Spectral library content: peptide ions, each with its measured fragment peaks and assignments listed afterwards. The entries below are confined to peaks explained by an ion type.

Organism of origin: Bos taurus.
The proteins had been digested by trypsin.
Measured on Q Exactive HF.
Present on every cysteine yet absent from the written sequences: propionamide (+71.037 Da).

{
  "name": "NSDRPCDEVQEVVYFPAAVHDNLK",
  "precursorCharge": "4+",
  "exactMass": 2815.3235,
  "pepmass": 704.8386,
  "msms": [[1274.657,1395,"y11"],[1111.602,2467,"y10"],[1087.446,3913,"b9"],[988.379,6371,"b8"],[964.521,9999,"y9"],[867.465,1477,"y8"],[859.342,1608,"b7"],[796.434,1518,"y7"],[725.394,1031,"y6"],[672.777,1044,"b11(2+)"],[637.826,1136,"y11(2+)"],[626.324,1887,"y5"],[608.252,1090,"b10(2+)"],[556.300,2710,"y10(2+)"],[544.225,1128,"b9(2+)"],[494.692,2164,"b8(2+)"],[482.764,5595,"y9(2+)"],[362.209,1061,"internal VVY"],[357.176,938,"internal EVQ"],[263.139,2436,"internal VY"],[258.109,1462,"internal QE"],[235.145,1395,"internal VY-CO"],[229.119,1170,"internal EV"],[201.125,1442,"internal EV-CO"],[199.144,930,"internal VV"]]
}
Match probability: 0.99

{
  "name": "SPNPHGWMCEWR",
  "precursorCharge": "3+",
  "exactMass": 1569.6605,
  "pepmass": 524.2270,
  "msms": [[1038.425,4364,"y7"],[795.323,4348,"y5"],[664.284,6061,"y4"],[588.245,6984,"y8(2+)"],[361.196,4147,"y2"],[185.092,3524,"b2"],[175.119,9999,"y1"],[159.092,4301,"imm(W)"],[157.097,5986,"a2"],[110.072,9565,"imm(H)"]]
}
Match probability: 0.99

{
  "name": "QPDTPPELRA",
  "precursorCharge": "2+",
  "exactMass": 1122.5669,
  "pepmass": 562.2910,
  "msms": [[898.469,1197,"y8"],[783.434,890,"y7"],[747.328,890,"b7-H2O"],[682.388,6699,"y6"],[665.356,433,"y6-NH3"],[585.335,2744,"y5"],[553.286,9999,"prec-H2O(2+)"],[517.763,1060,"b9(2+)"],[425.166,1177,"b4-NH3"],[424.182,551,"b4-H2O"],[359.239,2075,"y3"],[341.698,5737,"y6(2+)"],[324.119,603,"b3-NH3"],[323.134,644,"b3-H2O"],[293.170,467,"y5(2+)"],[246.156,385,"y2"],[217.081,1061,"internal DT"],[209.092,1885,"b2-NH3"],[208.108,1510,"b2-H2O"],[199.071,372,"internal DT-H2O"],[189.087,2218,"internal DT-CO"],[88.040,399,"imm(D)"],[86.097,1069,"imm(L/I)"]]
}
Match probability: 0.99

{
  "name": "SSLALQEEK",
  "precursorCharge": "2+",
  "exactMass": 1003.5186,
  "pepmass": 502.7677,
  "msms": [[830.467,1302,"y7"],[717.379,4128,"y6"],[646.344,2467,"y5"],[533.256,942,"y4"],[516.229,594,"y4-NH3"],[515.244,709,"y4-H2O"],[405.199,701,"y3"],[387.188,659,"y3-H2O"],[359.191,683,"b4"],[288.155,1182,"b3"],[276.155,522,"y2"],[270.145,3012,"b3-H2O"],[258.146,643,"y2-H2O"],[242.150,743,"internal LQ"],[201.124,693,"internal SL"],[185.129,904,"internal LA"],[175.072,2173,"b2"],[173.128,873,"internal SL-CO"],[157.134,812,"internal LA-CO"],[147.114,1545,"y1"],[147.076,2019,"a2"],[130.087,583,"y1-NH3"],[129.103,1426,"y1-H2O"],[102.055,1042,"imm(E)"],[101.071,771,"imm(Q)"],[86.097,9999,"imm(L/I)"],[84.081,1099,"imm(K-NH3)"],[84.045,645,"imm(E-H2O)"]]
}
Match probability: 0.99